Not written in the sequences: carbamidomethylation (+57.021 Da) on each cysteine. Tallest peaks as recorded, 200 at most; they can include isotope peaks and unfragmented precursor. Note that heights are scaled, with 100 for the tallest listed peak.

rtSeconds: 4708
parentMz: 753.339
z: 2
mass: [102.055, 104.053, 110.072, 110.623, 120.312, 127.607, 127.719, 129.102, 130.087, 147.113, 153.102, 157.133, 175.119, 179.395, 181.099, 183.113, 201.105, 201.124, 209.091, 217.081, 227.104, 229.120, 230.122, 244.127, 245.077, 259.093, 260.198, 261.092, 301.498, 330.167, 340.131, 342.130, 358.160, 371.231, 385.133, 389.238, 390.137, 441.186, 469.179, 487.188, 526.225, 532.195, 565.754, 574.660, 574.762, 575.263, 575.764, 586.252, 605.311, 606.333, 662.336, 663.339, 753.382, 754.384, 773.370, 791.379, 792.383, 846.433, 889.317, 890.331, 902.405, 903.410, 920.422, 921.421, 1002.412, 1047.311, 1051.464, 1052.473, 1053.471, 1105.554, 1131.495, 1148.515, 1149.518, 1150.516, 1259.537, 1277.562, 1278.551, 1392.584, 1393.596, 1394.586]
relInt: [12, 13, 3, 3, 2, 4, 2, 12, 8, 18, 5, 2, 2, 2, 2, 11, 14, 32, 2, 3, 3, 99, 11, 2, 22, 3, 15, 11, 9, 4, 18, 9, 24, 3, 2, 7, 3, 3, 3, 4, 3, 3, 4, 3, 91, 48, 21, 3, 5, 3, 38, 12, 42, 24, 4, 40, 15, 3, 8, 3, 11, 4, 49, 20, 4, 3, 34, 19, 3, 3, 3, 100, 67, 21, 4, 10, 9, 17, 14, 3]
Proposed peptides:
#1 IDEPMEEGSEELK	near certain, 99%
Calculated monoisotopic mass: 1504.6603 Da | Backbone bonds with an ion: 11 of 12 | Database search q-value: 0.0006 | Source protein: PH-interacting protein (PHIP, F1NXP9) | Residues: 1750-1762 | Neutral mass: 1504.663 Da | Residues whose order the peaks leave open: S9-E10
Labelled peaks:
ion	m/z
y10	1148.515
b2	229.120
y10^2	574.762
y10+i	1149.518
y8	920.422
y10^2+i	575.263
y7	791.379
y6	662.336
y9	1051.464
a2	201.124
b3	358.160
int. DE	245.077
y10^2+2i	575.764
y10+2i	1150.516
y8+i	921.421
y9+i	1052.473
y1	147.113
y12	1392.584
y7+i	792.383
y2	260.198
y12+i	1393.596
immonium M	104.053
immonium E	102.055
y1-18	129.102
y6+i	663.339
y8-18	902.405
b2+i	230.122
int. ME	261.092
y11	1277.562
int. DEP	342.130
y1-17	130.087
y3	389.238
y5	605.311
int. EPME	487.188
y7-18	773.370
a3	330.167
y10-18^2	565.754
y8-18+i	903.410
y11-18	1259.537
int. SE	217.081
b5	586.252
y3-18	371.231
y9+2i	1053.471
y9^2	526.225
int. EE	259.093
y10-17	1131.495
int. EP	227.104
int. EP-18	209.091

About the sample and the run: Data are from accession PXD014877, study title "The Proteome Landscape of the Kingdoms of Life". Proteolysis was carried out with trypsin. Spectra from Q Exactive, fragmentation method HCD.